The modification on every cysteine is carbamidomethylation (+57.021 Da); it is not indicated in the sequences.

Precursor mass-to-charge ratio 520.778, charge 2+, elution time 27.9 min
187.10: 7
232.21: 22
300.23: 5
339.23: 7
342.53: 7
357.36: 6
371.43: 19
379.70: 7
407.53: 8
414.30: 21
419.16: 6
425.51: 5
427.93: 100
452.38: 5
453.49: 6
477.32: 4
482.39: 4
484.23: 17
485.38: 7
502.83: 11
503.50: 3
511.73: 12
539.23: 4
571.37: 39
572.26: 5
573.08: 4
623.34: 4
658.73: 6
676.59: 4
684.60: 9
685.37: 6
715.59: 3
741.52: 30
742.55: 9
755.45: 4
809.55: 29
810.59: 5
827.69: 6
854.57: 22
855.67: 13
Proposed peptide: SVLGLSHDGR (0.99)
Monoisotopic mass: 1039.5411 Da
Share of listed intensity explained: 76%
Matched peaks:
187.10: 7 b_2
232.21: 22 y_2
300.23: 5 b_3
339.23: 7 b_4-H2O
342.53: 7 ?
357.36: 6 b_4
371.43: 19 y_7^2
379.70: 7 ?
407.53: 8 ?
414.30: 21 ?
419.16: 6 ?
425.51: 5 ?
427.93: 100 y_8^2
452.38: 5 b_5-H2O
453.49: 6 ?
477.32: 4 ?
482.39: 4 ?
484.23: 17 y_4
485.38: 7 y_4 M+1
502.83: 11 ?
503.50: 3 ?
511.73: 12 precursor-H2O^2
539.23: 4 ?
571.37: 39 y_5
572.26: 5 y_5 M+1
573.08: 4 ?
623.34: 4 ?
658.73: 6 ?
676.59: 4 b_7-H2O
684.60: 9 y_6
685.37: 6 ?
715.59: 3 ?
741.52: 30 y_7
742.55: 9 y_7 M+1
755.45: 4 ?
809.55: 29 b_8
810.59: 5 b_8 M+1
827.69: 6 ?
854.57: 22 y_8
855.67: 13 y_8 M+1

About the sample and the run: This one is from Canis lupus familiaris. Sample conditions: treatment: GST-galectin 8 pull-down; extract: apical biotinylation and two-step affinity purification. Proteolysis: trypsin. Spectra were acquired by CID fragmentation; the instrument was LTQ Orbitrap Elite. Fragments were measured at unit resolution, so match them within 0.5 m/z.